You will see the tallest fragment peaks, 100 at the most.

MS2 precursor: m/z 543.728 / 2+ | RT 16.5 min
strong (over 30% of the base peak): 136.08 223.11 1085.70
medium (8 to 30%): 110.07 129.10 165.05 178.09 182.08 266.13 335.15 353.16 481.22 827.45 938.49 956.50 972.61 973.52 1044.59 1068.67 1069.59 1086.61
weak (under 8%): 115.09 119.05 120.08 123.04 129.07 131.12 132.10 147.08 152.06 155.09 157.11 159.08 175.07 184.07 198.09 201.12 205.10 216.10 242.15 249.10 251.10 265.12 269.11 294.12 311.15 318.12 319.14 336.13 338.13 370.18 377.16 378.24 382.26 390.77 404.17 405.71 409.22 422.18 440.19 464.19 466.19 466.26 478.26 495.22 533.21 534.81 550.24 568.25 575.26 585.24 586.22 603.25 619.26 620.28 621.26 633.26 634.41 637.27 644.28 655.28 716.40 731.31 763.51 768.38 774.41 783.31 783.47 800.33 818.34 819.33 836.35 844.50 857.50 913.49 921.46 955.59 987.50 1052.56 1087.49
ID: SYSQHQSSY
Chance of being right: 99%
Formula: C46H63N13O18; Matched intensity: 41%; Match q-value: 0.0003; Organism: Homo sapiens
Ions assigned:
| m/z | ion |
|---|---|
| 110.07 | imm H |
| 136.08 | imm Y |
| 182.08 | y1 |
| 223.11 | a2 |
| 251.10 | b2 |
| 269.11 | y2 |
| 335.15 | SQH-H2O internal |
| 338.13 | b3 |
| 353.16 | SQH internal |
| 440.19 | HQSS internal |
| 466.19 | b4 |
| 481.22 | SQHQ internal |
| 575.26 | a5 |
| 585.24 | b5-H2O |
| 586.22 | b5-NH3 |
| 603.25 | b5 |
| 621.26 | y5 |
| 731.31 | b6 |
| 800.33 | b7-H2O |
| 818.34 | b7 |
| 819.33 | y7-NH3 |
| 836.35 | y7 |

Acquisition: The sample is from Homo sapiens. Experimental condition: material: lung tumor tissue; clinical group: non-small cell lung carcinoma; extract: MHC class I immunoprecipitation (W6/32), eluted peptides. Was there a digestion step? No, the peptides were measured without protease treatment. Instrument for these spectra: orbitrap.